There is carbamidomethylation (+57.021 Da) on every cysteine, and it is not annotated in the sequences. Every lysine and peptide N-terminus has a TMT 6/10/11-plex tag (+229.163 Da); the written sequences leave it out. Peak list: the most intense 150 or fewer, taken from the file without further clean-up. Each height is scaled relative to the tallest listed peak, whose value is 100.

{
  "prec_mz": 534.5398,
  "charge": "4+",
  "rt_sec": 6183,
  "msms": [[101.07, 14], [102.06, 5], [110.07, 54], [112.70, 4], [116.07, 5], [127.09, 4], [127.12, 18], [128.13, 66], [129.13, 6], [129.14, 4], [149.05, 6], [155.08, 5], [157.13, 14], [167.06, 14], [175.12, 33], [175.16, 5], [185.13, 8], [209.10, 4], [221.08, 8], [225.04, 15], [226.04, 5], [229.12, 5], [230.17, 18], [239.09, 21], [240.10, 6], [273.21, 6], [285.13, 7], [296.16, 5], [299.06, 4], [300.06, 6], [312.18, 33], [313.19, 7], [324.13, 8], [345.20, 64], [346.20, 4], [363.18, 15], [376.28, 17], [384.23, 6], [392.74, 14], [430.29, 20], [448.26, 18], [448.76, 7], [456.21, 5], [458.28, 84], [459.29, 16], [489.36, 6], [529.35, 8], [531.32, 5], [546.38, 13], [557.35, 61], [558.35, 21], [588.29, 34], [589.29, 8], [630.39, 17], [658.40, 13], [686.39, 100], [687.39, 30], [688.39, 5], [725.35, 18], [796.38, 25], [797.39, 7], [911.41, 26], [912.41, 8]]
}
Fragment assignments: 175.12 is y1 +R, 312.18 is y2 +H, 588.29 is y4 +FE, 725.35 is y5 +H, 363.18 is y5++, 796.38 is y6 +A, 911.41 is y7 +D, 456.21 is y7++, 345.20 is b1 +D, 458.28 is b2 +L, 557.35 is b3 +V, 686.39 is b4 +E, 430.29 is a2, 529.35 is a3, 658.40 is a4, 157.13 is int(AL-CO), 185.13 is int(AL), 209.10 is int(AH), 229.12 is int(VE), 285.13 is int(HF), 313.19 is int(LQA), 324.13 is int(DAH), 101.07 is immonium Q, 102.06 is immonium E, 110.07 is immonium H, 230.17 is intact tag, 127.12 is tag reporter, 128.13 is tag reporter, 129.13 is tag reporter, 129.14 is tag reporter, 346.20 is b1 iso1, 459.29 is b2 iso1, 558.35 is b3 iso1, 589.29 is y4 iso1, 687.39 is b4 iso1, 688.39 is b4 iso2, 797.39 is y6 iso1, 912.41 is y7 iso1
Assignment: DLVELQALIDAHFEHR
Probability: 99%
Mods: only the fixed ones; Molecular formula: C93[13C]4H152N25[15N]O28; Precursor error: -3.4 ppm; Bonds covered: 10 of 15

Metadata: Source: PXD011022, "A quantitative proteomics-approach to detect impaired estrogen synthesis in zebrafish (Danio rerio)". The sample is from Danio rerio. Recorded for this sample: material: liver; time: 21 days exposure. Cleavage enzyme: trypsin. Run on Q Exactive.